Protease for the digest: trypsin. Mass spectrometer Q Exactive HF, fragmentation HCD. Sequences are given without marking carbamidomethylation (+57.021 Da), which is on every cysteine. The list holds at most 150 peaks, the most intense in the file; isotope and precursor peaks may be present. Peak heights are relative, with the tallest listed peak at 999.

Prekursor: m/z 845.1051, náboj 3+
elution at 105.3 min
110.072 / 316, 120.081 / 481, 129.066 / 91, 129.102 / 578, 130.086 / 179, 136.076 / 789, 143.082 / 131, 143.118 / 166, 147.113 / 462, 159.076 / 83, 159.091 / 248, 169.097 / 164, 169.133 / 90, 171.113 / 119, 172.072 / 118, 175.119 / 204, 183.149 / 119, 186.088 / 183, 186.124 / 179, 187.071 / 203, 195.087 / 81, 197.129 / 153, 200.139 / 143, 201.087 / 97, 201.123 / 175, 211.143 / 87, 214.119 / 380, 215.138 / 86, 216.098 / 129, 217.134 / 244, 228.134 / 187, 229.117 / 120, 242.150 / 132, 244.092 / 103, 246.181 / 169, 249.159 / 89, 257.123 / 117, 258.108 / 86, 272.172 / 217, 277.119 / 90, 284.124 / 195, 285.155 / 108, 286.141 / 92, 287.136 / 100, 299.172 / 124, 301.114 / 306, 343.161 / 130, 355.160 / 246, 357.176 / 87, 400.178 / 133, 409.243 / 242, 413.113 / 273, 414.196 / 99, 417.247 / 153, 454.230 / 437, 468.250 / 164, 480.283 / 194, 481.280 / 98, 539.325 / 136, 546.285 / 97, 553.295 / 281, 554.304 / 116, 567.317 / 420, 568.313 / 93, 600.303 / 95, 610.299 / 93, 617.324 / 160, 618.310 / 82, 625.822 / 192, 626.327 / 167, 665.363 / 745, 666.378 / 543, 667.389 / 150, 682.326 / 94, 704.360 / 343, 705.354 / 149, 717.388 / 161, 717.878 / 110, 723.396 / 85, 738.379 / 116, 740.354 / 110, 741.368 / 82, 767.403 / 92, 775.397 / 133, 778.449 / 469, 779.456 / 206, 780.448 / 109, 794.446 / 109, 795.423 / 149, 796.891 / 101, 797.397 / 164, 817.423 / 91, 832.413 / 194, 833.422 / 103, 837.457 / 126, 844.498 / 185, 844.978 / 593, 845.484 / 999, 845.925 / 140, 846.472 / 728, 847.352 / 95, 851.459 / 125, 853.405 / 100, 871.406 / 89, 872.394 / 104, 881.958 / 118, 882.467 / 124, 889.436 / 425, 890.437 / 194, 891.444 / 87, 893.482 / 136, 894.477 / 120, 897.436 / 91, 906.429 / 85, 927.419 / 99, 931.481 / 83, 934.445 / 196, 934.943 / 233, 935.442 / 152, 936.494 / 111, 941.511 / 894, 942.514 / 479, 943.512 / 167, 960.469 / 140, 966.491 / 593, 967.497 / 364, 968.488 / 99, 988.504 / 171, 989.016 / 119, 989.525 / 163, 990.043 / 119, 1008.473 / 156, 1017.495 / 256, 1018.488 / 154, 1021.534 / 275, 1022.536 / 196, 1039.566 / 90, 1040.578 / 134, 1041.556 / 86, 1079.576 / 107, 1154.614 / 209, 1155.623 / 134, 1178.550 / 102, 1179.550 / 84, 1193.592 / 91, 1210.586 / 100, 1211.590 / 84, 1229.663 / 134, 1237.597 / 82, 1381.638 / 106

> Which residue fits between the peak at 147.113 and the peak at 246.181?
For a gap of 99.068, the match is valine (V), with residue mass 99.068.

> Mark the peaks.
y(1) +K (147.113) | y(2) +V (246.181) | y(3) +Y (409.243) | y(4) +A (480.283) | y(6) +GQ (665.363) | y(7) +I (778.449) | y(8) +Y (941.511) | y(9) +V (1040.578) | y(10) +N (1154.614) | y(18)²⁺ (934.445) | y(24)²⁺ (1210.586) | b(2) +IP (211.143) | b(5) +ADA (468.250) | b(6) +V (567.317) | b(7) +V (666.378) | b(8) +G (723.396) | b(10) +GA (851.459) | b(11) +D (966.491) | b(12) +I (1079.576) | y(1)-H2O (129.102) | y(1)-NH3 (130.086) | y(14)-H2O²⁺ (775.397) | y(17)-NH3²⁺ (897.436) | a(2) (183.149) | internal-GGA (186.088) | internal-VGG (214.119) | internal-GAD (244.092) | internal-GQA (257.123) | internal-ADA (258.108) | internal-PAD (284.124) | internal-ING (285.155) | internal-DAV (286.141) | internal-IGQ (299.172) | internal-NGE (301.114) | internal-DIN (343.161) | internal-PADA (355.160) | internal-ADAV (357.176) | internal-ADIN (414.196) | internal-PADAV (454.230) | internal-PADAVV (553.295) | Y immonium (136.076) | internal-PADAVV iso1 (554.304) | y(7) iso1 (779.456) | y(18)²⁺ iso1 (934.943) | y(18)²⁺ iso2 (935.442) | y(8) iso1 (942.514) | y(8) iso2 (943.512) | b(11) iso1 (967.497) | y(10) iso1 (1155.623)

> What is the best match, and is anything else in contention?
IPADAVVGGADINGENVYIGQAYVK
Reliability: 99%

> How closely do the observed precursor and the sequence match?
A theoretical m/z of 845.1026 puts the error at +2.9 ppm.

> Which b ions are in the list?
b2, b5, b6, b7, b8, b10, b11 and b12.

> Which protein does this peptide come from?
beta-N-acetylhexosaminidase (GEV33_004332, A0A8J6HPJ7), residues 1305 to 1329.

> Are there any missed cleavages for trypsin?
The peptide contains none.